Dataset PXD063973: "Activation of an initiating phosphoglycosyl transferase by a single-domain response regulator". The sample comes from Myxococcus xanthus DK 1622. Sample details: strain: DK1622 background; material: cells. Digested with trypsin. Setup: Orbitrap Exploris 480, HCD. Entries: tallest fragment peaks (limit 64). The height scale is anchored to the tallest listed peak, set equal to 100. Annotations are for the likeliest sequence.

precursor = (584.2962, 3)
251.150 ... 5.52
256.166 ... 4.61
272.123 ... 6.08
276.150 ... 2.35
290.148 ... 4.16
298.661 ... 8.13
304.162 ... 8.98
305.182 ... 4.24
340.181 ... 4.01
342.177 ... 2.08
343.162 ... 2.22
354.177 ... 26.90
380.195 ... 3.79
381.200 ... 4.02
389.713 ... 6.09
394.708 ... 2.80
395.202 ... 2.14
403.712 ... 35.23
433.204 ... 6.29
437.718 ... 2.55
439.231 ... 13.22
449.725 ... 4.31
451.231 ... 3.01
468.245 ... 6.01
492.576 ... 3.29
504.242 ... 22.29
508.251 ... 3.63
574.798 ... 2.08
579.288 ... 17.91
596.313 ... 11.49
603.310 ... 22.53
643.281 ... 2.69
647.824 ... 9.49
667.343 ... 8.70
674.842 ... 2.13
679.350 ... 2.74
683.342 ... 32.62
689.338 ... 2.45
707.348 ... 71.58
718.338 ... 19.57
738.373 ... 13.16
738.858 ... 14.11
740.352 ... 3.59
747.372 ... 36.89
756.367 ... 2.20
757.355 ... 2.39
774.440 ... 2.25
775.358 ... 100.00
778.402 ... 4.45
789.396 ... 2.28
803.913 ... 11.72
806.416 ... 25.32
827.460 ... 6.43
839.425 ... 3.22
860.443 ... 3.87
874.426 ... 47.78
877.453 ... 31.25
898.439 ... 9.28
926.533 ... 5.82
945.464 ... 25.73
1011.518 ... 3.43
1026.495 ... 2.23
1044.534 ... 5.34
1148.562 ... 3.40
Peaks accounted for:
775.358	y7+
707.348	b7+
874.426	y8+
403.712	b8++
877.453	b9+
354.177	b7++
945.464	y9+
806.416	b8+
603.310	y5+
504.242	y4+
718.338	y6+
579.288	b6+
439.231	b9++
304.162	y2+
433.204	y3+
272.123	int. VGD
251.150	b2+
1044.534	y10+
290.148	b6++
380.195	b3+
508.251	b5+
1148.562	b12+
451.231	b4+
394.708	b8-H2O++
679.350	a7+
437.718	y8++
689.338	b7-H2O+
757.355	y7-H2O+
789.396	b8-NH3+
343.162	int. AVGD
395.202	b8-NH3++
Peptide candidates:
1. LHEAGAQVAVGDVAEER (99%)
Modified residues: none
Elemental formula: C73H119N23O27
Precursor error: +1.3 ppm
Matched intensity: 69%
Cleavages seen: 14 of 16
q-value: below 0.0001
From protein: Oxidoreductase, short chain dehydrogenase/reductase family (MXAN_0211, Q1DFT0)
Location: 25-41
Probably co-isolated: AAIQAGRDDLAAQYASK, 3+, precursor 583.64. Ions: b3+ 256.166, y3+ 305.182, y4+ 468.245, y6+ 667.343, y7+ 738.373, b9+ 898.439, b10+ 1011.518